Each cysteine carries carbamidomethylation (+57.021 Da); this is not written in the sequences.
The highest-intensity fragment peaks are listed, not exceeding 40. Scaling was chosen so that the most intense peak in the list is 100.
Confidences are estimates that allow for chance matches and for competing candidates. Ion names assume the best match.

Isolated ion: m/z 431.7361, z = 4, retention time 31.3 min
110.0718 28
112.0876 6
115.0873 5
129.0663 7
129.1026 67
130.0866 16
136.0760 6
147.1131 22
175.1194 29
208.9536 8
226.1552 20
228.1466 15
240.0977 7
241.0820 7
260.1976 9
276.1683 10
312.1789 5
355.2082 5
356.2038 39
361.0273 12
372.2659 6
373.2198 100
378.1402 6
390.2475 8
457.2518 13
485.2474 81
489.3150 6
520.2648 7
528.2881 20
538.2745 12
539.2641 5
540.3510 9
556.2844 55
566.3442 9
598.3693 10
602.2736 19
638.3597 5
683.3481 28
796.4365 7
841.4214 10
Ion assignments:
  175.1194 y1
  276.1683 y2
  373.2198 y3
  598.3693 y5
  528.2881 y9^2
  228.1466 b2
  356.2038 b3
  485.2474 b4
  556.2844 b5
  841.4214 b8
  355.2082 y3-18
  538.2745 b5-18
  539.2641 b5-17
  457.2518 a4
  226.1552 internal PK
  112.0876 Imm-R-17
Top hit: RAQEALGDREPKPTR - 99%
Calculated monoisotopic mass: 1722.9125 Da
Cleavages seen: 10 of 14
Source protein: NF-kappa-B inhibitor-like protein 1 (NFKBIL1, Q9UBC1)
Precursor neutral mass: 1722.915 Da
Residues the ladder does not order: R1-A2, G7-D8, R9-E10, P11-K12

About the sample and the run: The analysed material came from Homo sapiens. The proteins underwent trypsin digestion. Fragmentation was carried out by HCD.